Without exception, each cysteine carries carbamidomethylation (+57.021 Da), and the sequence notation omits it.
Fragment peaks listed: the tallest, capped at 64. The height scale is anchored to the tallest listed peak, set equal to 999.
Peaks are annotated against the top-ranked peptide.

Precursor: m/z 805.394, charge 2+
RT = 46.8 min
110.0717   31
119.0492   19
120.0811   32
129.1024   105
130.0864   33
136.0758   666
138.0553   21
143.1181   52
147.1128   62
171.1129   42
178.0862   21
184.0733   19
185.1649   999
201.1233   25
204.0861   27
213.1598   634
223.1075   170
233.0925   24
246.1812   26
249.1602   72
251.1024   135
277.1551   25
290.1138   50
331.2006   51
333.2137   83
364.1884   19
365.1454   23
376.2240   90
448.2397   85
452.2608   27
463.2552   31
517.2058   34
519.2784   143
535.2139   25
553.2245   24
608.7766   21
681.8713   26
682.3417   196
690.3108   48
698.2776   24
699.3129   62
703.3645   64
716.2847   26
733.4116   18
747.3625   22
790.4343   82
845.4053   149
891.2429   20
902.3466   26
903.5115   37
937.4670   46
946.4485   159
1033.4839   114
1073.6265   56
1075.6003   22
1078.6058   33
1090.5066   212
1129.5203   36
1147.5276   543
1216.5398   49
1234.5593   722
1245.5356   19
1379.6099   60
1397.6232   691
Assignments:
129.1024 y1-H2O
130.0864 y1-NH3
136.0758 immonium Y
147.1128 y1
185.1649 a2
213.1598 b2
223.1075 YS-CO internal
233.0925 YS-H2O internal
246.1812 y2
249.1602 IY-CO internal
251.1024 YS internal
277.1551 IY internal
333.2137 y3
364.1884 IYS internal
365.1454 YSGG internal
376.2240 b3
448.2397 y4
463.2552 b4
519.2784 y5
608.7766 y12-H2O(2+)
682.3417 y6
690.3108 y13-H2O(2+)
699.3129 y13(2+)
747.3625 b8-H2O
845.4053 y7
946.4485 y8
1033.4839 y9
1090.5066 y10
1129.5203 y11-H2O
1147.5276 y11
1216.5398 y12-H2O
1234.5593 y12
1379.6099 y13-H2O
1397.6232 y13
Best candidate: VIYSGGSTYYADSVK
Chance of being right: 0.99
Competing matches: -
Modifications: none | Elemental formula: C73H108N16O25 | Share of listed intensity explained: 87% | Bonds covered: 13 of 14 | Species: Homo sapiens | Measured neutral mass: 1608.773 Da

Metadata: The specimen is from Homo sapiens. Experimental condition: strain: SUP-B15; material: cells; extract: HLA class I bound peptides (immunoprecipitation); method: Q Exactive. Which fragmentation method? HCD.